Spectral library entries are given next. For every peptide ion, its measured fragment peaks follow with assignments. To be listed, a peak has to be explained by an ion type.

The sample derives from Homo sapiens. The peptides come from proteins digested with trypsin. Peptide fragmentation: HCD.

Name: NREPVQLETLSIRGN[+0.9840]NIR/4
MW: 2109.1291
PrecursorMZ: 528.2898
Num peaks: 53
101.071 58 Q immonium
102.055 26 E immonium
112.087 10 R-17 immonium
158.092 16 y1-17
169.133 24 internal PV-28
173.128 45 internal LS-28
175.119 99 y1
183.112 7 internal LS-18
187.144 31 internal TL-28
197.128 33 internal PV
200.139 8 internal VQ-28
201.123 26 internal LS
214.154 9 internal QL-28
215.138 27 internal TL
225.122 9 internal LE-18
228.133 8 internal VQ
242.149 9 internal QL
243.132 16 internal LE
249.126 26 b4(2+)
254.124 15 b2-17
271.150 24 b2
288.202 14 y2
326.170 9 internal EPV
362.690 14 b6(2+)
372.197 14 a3
385.216 11 y3-17
400.193 88 b3
402.245 92 y3
422.245 11 y7(2+)
465.758 30 y8(2+)
470.308 17 internal LSIR
497.244 86 b4
499.258 12 y4-18
517.270 8 y4
522.301 28 y9(2+)
564.313 8 y10-17(2+)
568.319 59 a5
572.824 88 y10(2+)
574.292 20 y5
596.314 100 b5
628.338 23 y11-18(2+)
637.344 97 y11(2+)
685.376 11 y12-17(2+)
693.886 90 y12(2+)
696.377 16 a6
713.359 12 y6-17
724.371 67 b6
748.914 16 y13-18(2+)
749.401 36 y13-17(2+)
757.915 30 y13(2+)
809.459 9 a7
837.451 8 b7
913.485 23 y8-17
Chance of being right: 0.95